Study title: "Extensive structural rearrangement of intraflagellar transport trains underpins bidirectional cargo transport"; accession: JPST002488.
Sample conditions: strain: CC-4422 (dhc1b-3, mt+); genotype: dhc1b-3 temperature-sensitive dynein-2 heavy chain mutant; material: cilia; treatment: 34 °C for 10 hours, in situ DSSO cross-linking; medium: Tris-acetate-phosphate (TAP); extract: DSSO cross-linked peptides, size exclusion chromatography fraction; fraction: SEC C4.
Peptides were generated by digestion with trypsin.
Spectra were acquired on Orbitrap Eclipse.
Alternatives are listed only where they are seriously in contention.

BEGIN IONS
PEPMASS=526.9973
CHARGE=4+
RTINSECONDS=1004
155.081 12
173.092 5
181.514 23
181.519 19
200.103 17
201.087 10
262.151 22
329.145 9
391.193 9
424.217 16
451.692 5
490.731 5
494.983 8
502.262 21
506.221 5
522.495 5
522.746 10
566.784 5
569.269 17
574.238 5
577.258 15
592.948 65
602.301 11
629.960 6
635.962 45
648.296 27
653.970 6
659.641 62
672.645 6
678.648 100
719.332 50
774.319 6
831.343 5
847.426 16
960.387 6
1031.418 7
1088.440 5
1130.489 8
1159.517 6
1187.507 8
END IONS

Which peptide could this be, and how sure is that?
AGAEAC[+57.0215]RADAEGVKAAADESR 99%

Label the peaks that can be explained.
173.092 -> AE-CO internal | 200.103 -> b3 | 201.087 -> AE internal | 262.151 -> y2 | 329.145 -> b4 | 391.193 -> y3 | 424.217 -> y8++ | 451.692 -> b9++ | 494.983 -> y19++++ | 502.262 -> y10++ | 506.221 -> y4 | 522.495 -> parent-H2O++++ | 522.746 -> parent-NH3++++ | 566.784 -> y11++ | 569.269 -> y16+++ | 577.258 -> y5 | 592.948 -> y17+++ | 602.301 -> y12++ | 635.962 -> y18+++ | 648.296 -> y6 | 659.641 -> y19+++ | 678.648 -> y20+++ | 719.332 -> y7 | 847.426 -> y8